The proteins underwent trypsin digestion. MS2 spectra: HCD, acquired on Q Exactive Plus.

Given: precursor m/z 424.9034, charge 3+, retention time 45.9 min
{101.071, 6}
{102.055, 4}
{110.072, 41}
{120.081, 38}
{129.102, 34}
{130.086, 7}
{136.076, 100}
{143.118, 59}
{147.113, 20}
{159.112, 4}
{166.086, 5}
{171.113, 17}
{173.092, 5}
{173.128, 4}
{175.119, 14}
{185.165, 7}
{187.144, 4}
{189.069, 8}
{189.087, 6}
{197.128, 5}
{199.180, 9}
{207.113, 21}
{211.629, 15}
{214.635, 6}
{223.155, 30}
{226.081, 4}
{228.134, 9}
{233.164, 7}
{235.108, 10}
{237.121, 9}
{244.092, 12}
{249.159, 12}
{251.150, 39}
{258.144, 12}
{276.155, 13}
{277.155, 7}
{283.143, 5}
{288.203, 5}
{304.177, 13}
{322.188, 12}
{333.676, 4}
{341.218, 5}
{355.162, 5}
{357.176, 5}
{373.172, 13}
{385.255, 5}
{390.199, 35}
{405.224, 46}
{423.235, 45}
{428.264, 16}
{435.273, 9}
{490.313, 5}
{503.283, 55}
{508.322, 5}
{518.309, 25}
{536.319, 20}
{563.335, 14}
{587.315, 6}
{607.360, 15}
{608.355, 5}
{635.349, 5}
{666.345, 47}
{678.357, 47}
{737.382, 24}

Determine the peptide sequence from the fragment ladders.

The precursor at m/z 424.9034, charge 3+, has a neutral mass of 1271.688 Da.

Series: y; read from: C-terminus; start: water plus a proton (19.018):
y1 147.113: +128.095 = K
y2 276.155: +129.042 = E
y3 390.199: +114.044 = N
y4 503.283: +113.084 = L/I
y5 666.345: +163.062 = Y
y6 737.382: +71.037 = A
Gap between the last y ion and the whole peptide (MH+): 535.31 = an unread stretch

Stepping through the b ions from the N-terminus, beginning from a proton (1.007):
b2 251.150: +250.143 = maybe H + L/I; order not shown
b3 322.188: +71.038 = A
b4 423.235: +101.047 = T
b5 536.319: +113.084 = L/I
b6 607.360: +71.041 = A

The steps fix (250.143 Da)ATLAYLNEK, where a mass stands for residues that they leave open. Leu and Ile weigh the same, so both are written L.

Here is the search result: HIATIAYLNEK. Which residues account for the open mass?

The gap of 250.143 is HI, calculated 250.143.
Whole peptide: calculated 1271.687 Da, measured 1271.688.

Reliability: very strong
Matched peaks: 102.055 is imm. E, 110.072 is imm. H, 129.102 is y1-H2O, 130.086 is y1-NH3, 136.076 is imm. Y, 147.113 is y1, 173.092 is internal AT, 207.113 is internal AY-CO, 223.155 is a2, 226.081 is internal NE-H2O, 228.134 is internal LN, 235.108 is internal AY, 244.092 is internal NE, 249.159 is internal YL-CO, 251.150 is b2, 258.144 is y2-H2O, 276.155 is y2, 277.155 is internal YL, 322.188 is b3, 333.676 is y5^2, 357.176 is internal LNE, 373.172 is y3-NH3, 390.199 is y3, 405.224 is b4-H2O, 423.235 is b4, 503.283 is y4, 508.322 is a5, 518.309 is b5-H2O, 536.319 is b5, 607.360 is b6, 666.345 is y5, 737.382 is y6